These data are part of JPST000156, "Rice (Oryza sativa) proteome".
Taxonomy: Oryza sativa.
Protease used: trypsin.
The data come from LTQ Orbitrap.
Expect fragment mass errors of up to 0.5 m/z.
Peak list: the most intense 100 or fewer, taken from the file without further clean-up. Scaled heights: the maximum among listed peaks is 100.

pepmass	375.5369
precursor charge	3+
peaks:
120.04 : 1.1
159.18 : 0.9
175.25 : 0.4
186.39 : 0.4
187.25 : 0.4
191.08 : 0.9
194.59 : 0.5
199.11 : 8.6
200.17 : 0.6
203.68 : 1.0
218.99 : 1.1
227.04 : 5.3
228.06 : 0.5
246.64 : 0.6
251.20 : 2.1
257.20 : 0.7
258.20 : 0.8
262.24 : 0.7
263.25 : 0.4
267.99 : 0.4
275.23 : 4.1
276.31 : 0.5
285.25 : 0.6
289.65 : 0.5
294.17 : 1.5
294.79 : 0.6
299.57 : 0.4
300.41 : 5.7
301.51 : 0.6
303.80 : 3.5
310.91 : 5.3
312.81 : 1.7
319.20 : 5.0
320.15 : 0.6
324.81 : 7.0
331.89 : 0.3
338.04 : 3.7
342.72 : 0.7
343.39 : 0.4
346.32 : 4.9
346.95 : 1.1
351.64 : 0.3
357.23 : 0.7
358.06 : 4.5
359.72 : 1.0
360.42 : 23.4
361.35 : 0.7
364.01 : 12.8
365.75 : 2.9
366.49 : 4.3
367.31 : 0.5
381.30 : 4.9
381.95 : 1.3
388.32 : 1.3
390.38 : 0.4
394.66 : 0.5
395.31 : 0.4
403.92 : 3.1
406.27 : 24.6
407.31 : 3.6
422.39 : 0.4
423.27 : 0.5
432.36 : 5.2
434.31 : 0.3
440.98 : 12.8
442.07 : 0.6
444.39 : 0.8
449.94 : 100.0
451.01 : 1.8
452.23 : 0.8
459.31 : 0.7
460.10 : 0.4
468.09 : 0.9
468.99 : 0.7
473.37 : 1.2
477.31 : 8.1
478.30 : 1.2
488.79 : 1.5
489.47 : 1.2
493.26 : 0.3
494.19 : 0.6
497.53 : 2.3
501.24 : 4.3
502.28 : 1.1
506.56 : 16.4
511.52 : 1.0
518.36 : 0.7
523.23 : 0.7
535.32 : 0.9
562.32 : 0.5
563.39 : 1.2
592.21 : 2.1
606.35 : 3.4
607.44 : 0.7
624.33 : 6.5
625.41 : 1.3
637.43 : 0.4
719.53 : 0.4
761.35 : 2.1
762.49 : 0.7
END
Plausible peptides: {"LLHHFASGSR": "99%"}
Modified residues: none | Formula: C50H77N17O13 | Matched intensity: 76% | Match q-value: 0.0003 | Neutral mass: 1123.589 Da | Stretches of unproven order: S9-R10
Marked peaks: 199.11 a2 | 227.04 b2 | 251.20 b4^2 | 319.20 y3 | 324.81 b5^2 | 346.32 b3-H2O | 360.42 b6^2 | 364.01 b3 | 381.30 y7^2 | 403.92 b7^2 | 406.27 y4 | 407.31 y4 isotope | 432.36 b8^2 | 440.98 y8-H2O^2 | 449.94 y8^2 | 477.31 y5 | 478.30 y5 isotope | 501.24 b4 | 502.28 b4 isotope | 506.56 y9^2 | 606.35 y6-H2O | 607.44 y6-H2O isotope | 624.33 y6 | 625.41 y6 isotope | 761.35 y7 | 762.49 y7 isotope